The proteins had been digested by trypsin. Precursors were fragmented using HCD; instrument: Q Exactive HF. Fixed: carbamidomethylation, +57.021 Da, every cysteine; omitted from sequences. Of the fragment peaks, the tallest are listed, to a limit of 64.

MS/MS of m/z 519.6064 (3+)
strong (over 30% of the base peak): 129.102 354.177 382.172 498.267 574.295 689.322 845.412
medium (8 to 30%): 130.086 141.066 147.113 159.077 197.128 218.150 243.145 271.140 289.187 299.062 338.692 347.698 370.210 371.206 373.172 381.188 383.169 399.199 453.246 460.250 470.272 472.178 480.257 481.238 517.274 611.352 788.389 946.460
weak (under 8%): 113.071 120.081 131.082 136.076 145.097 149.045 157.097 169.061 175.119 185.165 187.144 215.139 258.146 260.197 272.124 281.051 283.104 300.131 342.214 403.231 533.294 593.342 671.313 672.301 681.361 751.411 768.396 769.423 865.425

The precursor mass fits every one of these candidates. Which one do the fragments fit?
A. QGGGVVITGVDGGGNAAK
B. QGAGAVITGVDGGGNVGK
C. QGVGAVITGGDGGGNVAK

A - QGGGVVITGVDGGGNAAK. Looking at matched b and y ions, we get 17 for A, 1 for B and 2 for C.

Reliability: almost certain
Peaks accounted for:
147.113  y_1
218.150  y_2
289.187  y_3
145.097  y_3^2
403.231  y_4
460.250  y_5
517.274  y_6
574.295  y_7
689.322  y_8
788.389  y_9
845.412  y_10
946.460  y_11
300.131  b_4
399.199  b_5
498.267  b_6
611.352  b_7
769.423  b_9
129.102  y_1-H2O
130.086  y_1-NH3
671.313  y_8-H2O
672.301  y_8-NH3
169.061  b_2-NH3
283.104  b_4-NH3
381.188  b_5-H2O
382.172  b_5-NH3
480.257  b_6-H2O
481.238  b_6-NH3
593.342  b_7-H2O
751.411  b_9-H2O
371.206  a_5
470.272  a_6
131.082  int TG-CO
141.066  int TG-H2O
157.097  int GV
159.077  int TG
187.144  int IT-CO
197.128  int IT-H2O
215.139  int IT
258.146  int TGV
271.140  int GGGV
272.124  int GVD
373.172  int TGVD